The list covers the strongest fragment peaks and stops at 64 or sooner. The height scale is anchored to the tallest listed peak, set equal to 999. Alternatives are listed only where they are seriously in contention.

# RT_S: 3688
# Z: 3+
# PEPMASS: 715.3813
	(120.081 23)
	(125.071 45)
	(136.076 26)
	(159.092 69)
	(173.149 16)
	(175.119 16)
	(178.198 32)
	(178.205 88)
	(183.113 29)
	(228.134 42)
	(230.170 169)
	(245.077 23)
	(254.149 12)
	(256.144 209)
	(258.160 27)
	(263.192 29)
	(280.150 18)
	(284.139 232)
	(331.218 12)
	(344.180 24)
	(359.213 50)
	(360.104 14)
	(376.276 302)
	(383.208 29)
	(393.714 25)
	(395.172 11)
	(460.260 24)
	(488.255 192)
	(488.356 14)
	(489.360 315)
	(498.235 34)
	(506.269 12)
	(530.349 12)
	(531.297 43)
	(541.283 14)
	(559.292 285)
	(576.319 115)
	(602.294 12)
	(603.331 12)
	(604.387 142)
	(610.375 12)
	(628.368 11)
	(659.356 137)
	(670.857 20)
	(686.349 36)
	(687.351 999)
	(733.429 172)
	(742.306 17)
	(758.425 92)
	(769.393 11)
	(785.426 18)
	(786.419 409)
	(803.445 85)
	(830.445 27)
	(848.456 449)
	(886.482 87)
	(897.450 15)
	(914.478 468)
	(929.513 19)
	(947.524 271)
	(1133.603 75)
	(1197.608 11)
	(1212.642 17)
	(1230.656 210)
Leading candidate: (tmt)-EEAQVQPWVDEDLK(tmt)
Match probability: 0.99
Modifications: a TMT 6/10/11-plex tag on the N-terminus and a TMT 6/10/11-plex tag on K14
Theoretical neutral mass: 2143.1203 Da
Precursor mass error: +0.8 ppm
Backbone bonds with an ion: 13 of 13
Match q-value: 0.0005
Source protein: Iodotyrosine deiodinase 1 (Iyd, Q9DCX8)
Position in protein: 32-45
Taxon: Mus musculus
Observed mass: 2143.122 Da
Residues whose order the peaks leave open: none
Peak annotations:
| m/z | ion |
|---|---|
| 687.35 | b4 |
| 914.48 | b6 |
| 848.46 | y5 |
| 786.42 | b5 |
| 489.36 | y2 |
| 376.28 | y1 |
| 559.29 | b3 |
| 947.52 | y6 |
| 284.14 | internal PW |
| 1230.66 | y8 |
| 256.14 | internal PW-CO |
| 488.26 | b2 |
| 733.43 | y4 |
| 230.17 | cleaved tag |
| 604.39 | y3 |
| 659.36 | a4 |
| 758.43 | a5 |
| 886.48 | a6 |
| 1133.60 | y7 |
| 159.09 | imm W |
| 359.21 | b1 |
| 531.30 | a3 |
| 228.13 | internal QV |
| 498.24 | internal PWVD |
| 383.21 | internal PWV |
| 830.45 | y5-H2O |
| 460.26 | a2 |
| 245.08 | internal DE |
| 670.86 | y9-H2O(2+) |
| 929.51 | y6-H2O |
| 742.31 | internal PWVDED |
| 1212.64 | y8-H2O |
| 897.45 | b6-NH3 |
| 541.28 | b3-H2O |
| 360.10 | internal DED |
| 331.22 | a1 |
| 769.39 | b5-NH3 |
| 1197.61 | b8 |

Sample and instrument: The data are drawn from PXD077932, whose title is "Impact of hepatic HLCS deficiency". Origin (species): Mus musculus. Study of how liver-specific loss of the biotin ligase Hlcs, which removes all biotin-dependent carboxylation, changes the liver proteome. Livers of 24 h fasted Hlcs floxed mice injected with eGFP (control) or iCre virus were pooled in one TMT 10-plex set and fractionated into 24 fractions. The sample: run type: fraction series; material: liver; genotype: Hlcs floxed; time: 24 h fasted; tmt mix: eGFP-injected control and iCre-injected Hlcs liver knockout; fraction: 22. The sample was digested using trypsin. Data were collected with HCD fragmentation on Orbitrap Fusion Lumos.